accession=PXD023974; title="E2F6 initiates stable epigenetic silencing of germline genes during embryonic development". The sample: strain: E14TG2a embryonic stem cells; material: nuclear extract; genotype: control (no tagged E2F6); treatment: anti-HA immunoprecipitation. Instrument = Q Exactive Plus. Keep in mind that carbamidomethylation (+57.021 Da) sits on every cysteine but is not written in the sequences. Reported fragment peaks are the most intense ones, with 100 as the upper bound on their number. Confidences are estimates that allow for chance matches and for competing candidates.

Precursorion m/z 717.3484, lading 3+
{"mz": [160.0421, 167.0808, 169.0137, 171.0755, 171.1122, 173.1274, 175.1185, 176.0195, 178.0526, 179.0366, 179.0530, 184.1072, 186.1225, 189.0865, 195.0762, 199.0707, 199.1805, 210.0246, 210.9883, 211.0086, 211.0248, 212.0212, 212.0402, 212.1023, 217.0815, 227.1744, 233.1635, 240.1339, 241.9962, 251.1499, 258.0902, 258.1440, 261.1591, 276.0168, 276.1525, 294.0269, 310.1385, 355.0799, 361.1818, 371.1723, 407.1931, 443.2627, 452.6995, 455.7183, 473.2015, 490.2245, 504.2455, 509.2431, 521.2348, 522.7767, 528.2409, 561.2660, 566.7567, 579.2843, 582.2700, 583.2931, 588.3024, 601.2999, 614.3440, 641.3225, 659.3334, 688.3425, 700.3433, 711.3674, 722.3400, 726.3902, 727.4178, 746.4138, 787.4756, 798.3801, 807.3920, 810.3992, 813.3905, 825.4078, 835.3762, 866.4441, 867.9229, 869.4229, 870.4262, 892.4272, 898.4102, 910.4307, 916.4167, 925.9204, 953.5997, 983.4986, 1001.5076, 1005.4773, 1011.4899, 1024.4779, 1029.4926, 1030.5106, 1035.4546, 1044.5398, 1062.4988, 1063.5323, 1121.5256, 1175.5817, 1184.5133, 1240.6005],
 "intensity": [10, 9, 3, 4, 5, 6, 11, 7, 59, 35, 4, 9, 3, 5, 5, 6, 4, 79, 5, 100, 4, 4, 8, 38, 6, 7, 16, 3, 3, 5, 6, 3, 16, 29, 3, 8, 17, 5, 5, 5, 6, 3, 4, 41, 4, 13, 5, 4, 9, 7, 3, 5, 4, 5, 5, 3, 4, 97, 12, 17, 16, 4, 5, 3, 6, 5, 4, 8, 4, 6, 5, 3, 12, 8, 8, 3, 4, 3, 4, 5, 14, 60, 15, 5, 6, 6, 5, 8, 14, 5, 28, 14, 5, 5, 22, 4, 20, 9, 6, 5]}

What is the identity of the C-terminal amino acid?
Lysine, i.e. K.

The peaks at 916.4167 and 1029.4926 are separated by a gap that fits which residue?
Here the gap is 113.0759, a match for leucine or isoleucine (L/I) with its residue mass of 113.0841.

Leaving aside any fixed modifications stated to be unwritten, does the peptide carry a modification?
Nope.

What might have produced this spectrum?
ESSGGKLPCIPNPPDPPMEK
Assignment confidence: confident
Runners-up: none

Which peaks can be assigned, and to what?
189.09 = a2+; 199.07 = b2-H2O+; 217.08 = b2+; 258.14 = y2-H2O+; 276.15 = y2+; 310.14 = internal PPD; 371.17 = internal LPC; 407.19 = y3+; 455.72 = y8++; 504.25 = y4+; 521.23 = internal PNPPD; 528.24 = b6-H2O+; 561.27 = y10++; 582.27 = internal PCIPN; 583.29 = y5-H2O+; 601.30 = y5+; 641.32 = b7-H2O+; 659.33 = b7+; 892.43 = y8-H2O+; 898.41 = b9-H2O+; 910.43 = y8+; 916.42 = b9+; 1001.51 = a10+; 1011.49 = b10-H2O+; 1024.48 = y9+; 1029.49 = b10+; 1030.51 = b10+ M+1; 1121.53 = y10+; 1240.60 = b12+

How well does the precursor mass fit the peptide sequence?
Computed m/z 717.3467, giving +2.3 ppm error.

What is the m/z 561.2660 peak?
That's y10++ at m/z 561.2660, in other words the last 10 residues (PNPPDPPMEK), charge 2+.

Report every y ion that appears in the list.
y2, y3, y4, y5, y8, y9 and y10.

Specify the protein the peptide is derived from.
E3 ubiquitin-protein ligase RBBP6 (Rbbp6, P97868), residues 1581 to 1600.